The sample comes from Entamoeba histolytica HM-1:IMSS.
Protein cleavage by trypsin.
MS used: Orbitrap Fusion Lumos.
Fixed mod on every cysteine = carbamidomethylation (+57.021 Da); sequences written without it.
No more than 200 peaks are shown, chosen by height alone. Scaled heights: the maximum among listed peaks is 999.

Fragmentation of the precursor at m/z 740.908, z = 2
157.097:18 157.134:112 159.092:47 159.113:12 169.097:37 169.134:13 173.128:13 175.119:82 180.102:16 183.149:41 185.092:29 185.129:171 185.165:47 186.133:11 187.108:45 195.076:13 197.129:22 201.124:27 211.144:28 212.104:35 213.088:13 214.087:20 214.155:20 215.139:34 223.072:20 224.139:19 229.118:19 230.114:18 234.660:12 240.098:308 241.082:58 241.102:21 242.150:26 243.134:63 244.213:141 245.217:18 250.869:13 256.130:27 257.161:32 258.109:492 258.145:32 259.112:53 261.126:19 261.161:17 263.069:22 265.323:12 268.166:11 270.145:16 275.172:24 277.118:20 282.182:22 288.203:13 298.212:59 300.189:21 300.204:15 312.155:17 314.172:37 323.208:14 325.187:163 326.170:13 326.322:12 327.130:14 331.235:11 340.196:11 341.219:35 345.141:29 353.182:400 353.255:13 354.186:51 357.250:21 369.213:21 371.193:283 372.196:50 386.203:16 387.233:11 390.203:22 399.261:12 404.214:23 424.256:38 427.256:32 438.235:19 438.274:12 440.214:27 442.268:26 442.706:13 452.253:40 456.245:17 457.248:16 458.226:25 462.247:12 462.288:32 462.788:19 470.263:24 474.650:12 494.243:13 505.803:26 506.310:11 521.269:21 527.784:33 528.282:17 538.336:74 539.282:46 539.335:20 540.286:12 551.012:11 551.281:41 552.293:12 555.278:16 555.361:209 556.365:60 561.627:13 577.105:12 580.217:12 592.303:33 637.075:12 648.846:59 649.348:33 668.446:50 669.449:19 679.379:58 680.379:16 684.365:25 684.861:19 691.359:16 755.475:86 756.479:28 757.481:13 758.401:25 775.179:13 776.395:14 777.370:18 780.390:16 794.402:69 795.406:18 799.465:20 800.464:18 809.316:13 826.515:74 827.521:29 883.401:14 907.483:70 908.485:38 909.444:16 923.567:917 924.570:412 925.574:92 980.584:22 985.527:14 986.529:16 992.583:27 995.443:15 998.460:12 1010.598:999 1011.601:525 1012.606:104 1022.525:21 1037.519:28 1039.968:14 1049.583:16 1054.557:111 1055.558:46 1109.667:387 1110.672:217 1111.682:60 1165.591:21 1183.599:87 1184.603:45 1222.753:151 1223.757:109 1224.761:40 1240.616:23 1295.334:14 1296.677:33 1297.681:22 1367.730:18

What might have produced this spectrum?
1. LALEFLDKFEQK, 99%

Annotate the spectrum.
157.134: a2, 185.129: b2, 186.133: b2 isotope, 257.161: y2-H2O, 258.145: y2-NH3, 275.172: y2, 298.212: b3, 386.203: y3-H2O, 399.261: a4, 404.214: y3, 427.256: b4, 527.784: y8²⁺, 528.282: y8²⁺ isotope, 551.281: y4, 592.303: y9²⁺, 648.846: y10²⁺, 649.348: y10²⁺ isotope, 679.379: y5, 680.379: y5 isotope, 684.365: y11²⁺, 684.861: y11²⁺ isotope, 776.395: y6-H2O, 777.370: y6-NH3, 794.402: y6, 795.406: y6 isotope, 907.483: y7, 908.485: y7 isotope, 1054.557: y8, 1055.558: y8 isotope, 1165.591: y9-H2O, 1183.599: y9, 1184.603: y9 isotope, 1296.677: y10, 1297.681: y10 isotope, 1367.730: y11
Looks chimeric with: EQLVSPASLPGLIR, 2+, precursor 740.43. Ions: 175.119: y1, 258.109: b2, 288.203: y2, 371.193: b3, 470.263: b4, 555.361: y5, 668.446: y6, 755.475: y7, 826.515: y8, 923.567: y9, 1010.598: y10, 1109.667: y11, 1222.753: y12